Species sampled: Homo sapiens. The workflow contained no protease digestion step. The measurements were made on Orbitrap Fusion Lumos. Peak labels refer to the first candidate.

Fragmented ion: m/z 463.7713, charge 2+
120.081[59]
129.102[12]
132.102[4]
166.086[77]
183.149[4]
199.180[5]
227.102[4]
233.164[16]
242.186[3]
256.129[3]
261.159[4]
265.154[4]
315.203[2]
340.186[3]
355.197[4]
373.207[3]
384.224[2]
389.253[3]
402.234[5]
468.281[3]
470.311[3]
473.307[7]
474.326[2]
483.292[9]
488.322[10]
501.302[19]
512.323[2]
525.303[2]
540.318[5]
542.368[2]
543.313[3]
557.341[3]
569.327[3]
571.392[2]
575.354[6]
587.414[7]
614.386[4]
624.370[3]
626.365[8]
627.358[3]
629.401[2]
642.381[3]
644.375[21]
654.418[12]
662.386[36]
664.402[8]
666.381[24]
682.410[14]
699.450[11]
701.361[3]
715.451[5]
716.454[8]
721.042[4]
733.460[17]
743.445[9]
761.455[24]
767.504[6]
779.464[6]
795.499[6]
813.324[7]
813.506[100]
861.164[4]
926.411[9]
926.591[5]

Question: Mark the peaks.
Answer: 166.086: y1+ | 265.154: y2+ | 666.381: y6+ | 779.464: y7+ | 261.159: b2+ | 389.253: b3+ | 488.322: b4+ | 575.354: b5+ | 662.386: b6+ | 761.455: b7+ | 470.311: b4-H2O+ | 557.341: b5-H2O+ | 644.375: b6-H2O+ | 743.445: b7-H2O+ | 233.164: a2+ | 733.460: a7+ | 242.186: int(LK) | 315.203: int(KVS) | 373.207: int(VSSV) | 402.234: int(KVSS) | 120.081: Imm-F

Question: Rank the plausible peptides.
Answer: FLKVSSVF (prob. 99%)
Probably co-isolated: IPEIKTIL/2 at m/z 463.80, with 132.102: y1+ | 340.186: b3+ | 474.326: y4+ | 587.414: y5+ | 682.410: b6+ | 716.454: y6+ | 795.499: b7+ | 813.506: y7+